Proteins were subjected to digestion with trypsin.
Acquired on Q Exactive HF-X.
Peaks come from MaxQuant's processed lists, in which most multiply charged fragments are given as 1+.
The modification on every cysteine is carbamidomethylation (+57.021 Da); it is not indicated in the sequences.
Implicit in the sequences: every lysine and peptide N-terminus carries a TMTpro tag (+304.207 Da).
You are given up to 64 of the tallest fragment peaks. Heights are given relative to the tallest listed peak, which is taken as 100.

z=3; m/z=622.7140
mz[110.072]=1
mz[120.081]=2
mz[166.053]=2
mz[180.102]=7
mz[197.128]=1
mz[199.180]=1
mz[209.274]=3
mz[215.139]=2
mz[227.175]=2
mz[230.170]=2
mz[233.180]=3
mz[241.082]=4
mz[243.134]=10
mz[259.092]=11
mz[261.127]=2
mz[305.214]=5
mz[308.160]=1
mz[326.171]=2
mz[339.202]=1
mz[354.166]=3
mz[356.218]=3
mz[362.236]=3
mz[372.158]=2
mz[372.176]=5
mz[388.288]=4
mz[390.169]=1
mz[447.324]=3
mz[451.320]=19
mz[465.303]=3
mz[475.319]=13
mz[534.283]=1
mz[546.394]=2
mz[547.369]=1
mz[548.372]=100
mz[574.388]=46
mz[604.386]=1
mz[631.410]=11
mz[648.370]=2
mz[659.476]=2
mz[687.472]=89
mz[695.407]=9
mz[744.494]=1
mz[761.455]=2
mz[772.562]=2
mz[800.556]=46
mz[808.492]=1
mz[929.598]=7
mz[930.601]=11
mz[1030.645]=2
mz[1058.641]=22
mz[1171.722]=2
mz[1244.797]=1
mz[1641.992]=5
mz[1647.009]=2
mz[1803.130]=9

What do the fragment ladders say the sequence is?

Precursor m/z 622.7140 at 3+ works out to 1865.120 Da neutral mass.

y ions read from the C-terminal end; the starting point is water plus a proton (19.018):
y1 451.320: +432.302 = K(+304.21)
y2 548.372: +97.052 = P
y3 695.407: +147.035 = M(+15.99)
y4 808.492: +113.085 = L/I
Spacing between the final y ion and MH+: 1057.64 = an unassigned stretch

b ladder, read from the N-terminal end, beginning with a proton (1.007):
b1 362.236: +361.229 = G with the terminal +304.21
b2 475.319: +113.083 = L/I
b3 574.388: +99.069 = V
b4 687.472: +113.084 = L/I
b5 800.556: +113.084 = L/I
b6 929.598: +129.042 = E
b7 1058.641: +129.043 = E
b8 1171.722: +113.081 = L/I
Last b ion to whole peptide (MH+, less water): 676.39 = an unassigned stretch

GIVLLEELM[Oxidation]PK matches; calculated mass 1865.119 Da. Telling L from I takes more than these masses.

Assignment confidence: very strong, 99%
Assigned peaks: 199.180 int(LL-CO); 215.139 int(LE-CO); 227.175 int(LL); 241.082 int(EE-H2O); 243.134 int(LE); 259.092 int(EE); 261.127 int(LM[Oxidation]); 305.214 whole tag; 354.166 int(LEE-H2O); 356.218 int(LLE); 362.236 b1; 372.158 int(ELM[Oxidation]-H2O); 372.176 int(LEE); 390.169 int(ELM[Oxidation]); 447.324 a2; 451.320 y1; 475.319 b2; 546.394 a3; 548.372 y2; 574.388 b3; 631.410 y3-CH4SO; 659.476 a4; 687.472 b4; 695.407 y3; 744.494 y4-CH4SO; 772.562 a5; 800.556 b5; 808.492 y4; 929.598 b6; 1030.645 a7; 1058.641 b7; 1171.722 b8